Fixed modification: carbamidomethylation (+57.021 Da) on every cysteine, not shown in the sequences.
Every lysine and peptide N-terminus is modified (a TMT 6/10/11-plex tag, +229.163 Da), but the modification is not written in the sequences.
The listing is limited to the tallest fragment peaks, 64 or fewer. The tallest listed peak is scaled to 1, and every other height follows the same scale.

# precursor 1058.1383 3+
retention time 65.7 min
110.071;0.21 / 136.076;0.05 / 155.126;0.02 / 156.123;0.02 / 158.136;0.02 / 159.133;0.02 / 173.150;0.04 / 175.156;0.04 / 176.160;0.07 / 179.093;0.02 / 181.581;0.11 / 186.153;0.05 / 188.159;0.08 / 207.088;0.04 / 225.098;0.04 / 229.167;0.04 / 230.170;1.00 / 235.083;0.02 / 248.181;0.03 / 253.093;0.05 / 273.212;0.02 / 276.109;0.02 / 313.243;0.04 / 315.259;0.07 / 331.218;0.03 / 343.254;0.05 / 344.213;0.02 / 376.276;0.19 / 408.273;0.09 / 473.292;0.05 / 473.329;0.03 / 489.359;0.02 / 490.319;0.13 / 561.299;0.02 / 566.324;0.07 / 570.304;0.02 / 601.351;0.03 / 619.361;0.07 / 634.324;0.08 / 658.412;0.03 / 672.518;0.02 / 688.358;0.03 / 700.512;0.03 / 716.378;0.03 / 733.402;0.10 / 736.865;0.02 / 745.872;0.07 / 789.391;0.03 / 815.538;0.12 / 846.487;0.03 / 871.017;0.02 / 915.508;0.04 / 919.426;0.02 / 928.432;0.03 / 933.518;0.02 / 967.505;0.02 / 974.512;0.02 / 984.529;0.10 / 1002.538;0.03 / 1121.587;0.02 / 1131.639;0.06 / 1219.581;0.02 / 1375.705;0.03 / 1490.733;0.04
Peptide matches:
#1 IKDSNDEDDS(ph)YDHS(ph)SINENK	0.50
#2 IKDSNDEDDSY(ph)DHS(ph)SINENK	0.25
#3 IKDSNDEDDS(ph)YDHSS(ph)INENK	0.10
#4 IKDSNDEDDSY(ph)DHSS(ph)INENK	0.05
Protein match: Transcription elongation factor SPT6, putative (PF3D7_1406200, Q8IM32)
Protein positions: 390-409
Species: Plasmodium falciparum
Ion assignments for the first candidate:
110.071 → Imm-H
136.076 → Imm-Y
225.098 → internal DH-CO
230.170 → tag ion
253.093 → internal DH
315.259 → a1
343.254 → b1
376.276 → y1
408.273 → b3²⁺
473.292 → y2-NH3
490.319 → y2
566.324 → b6²⁺
570.304 → y8-H3PO4²⁺
601.351 → y3-H2O
619.361 → y3
672.518 → a2
688.358 → b8²⁺
700.512 → b2
716.378 → y4-NH3
733.402 → y4
736.865 → b9-H2O²⁺
745.872 → b9²⁺
815.538 → b3
846.487 → y5
915.508 → y6-H2O
919.426 → b12-H3PO4²⁺
933.518 → y6
1002.538 → y7-H3PO4
1131.639 → b6
1375.705 → b8
1490.733 → b9

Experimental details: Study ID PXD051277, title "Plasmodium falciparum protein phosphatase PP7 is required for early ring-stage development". Species of origin: Plasmodium falciparum 3D7. Sample conditions: strain: 3D7 DiCre PP7-HA:loxP; material: schizonts (saponin-lysed parasite pellet); medium: RPMI 1640 with Albumax II in human erythrocytes; extract: SMOAC phosphopeptide enrichment, basic reversed-phase fractionation; tmt channels: vehicle (DMSO) vs rapamycin-induced PP7 disruption, 5 each; fraction: fraction 4. Protein cleavage by trypsin. The spectra come from Orbitrap Eclipse, and fragmentation was by HCD.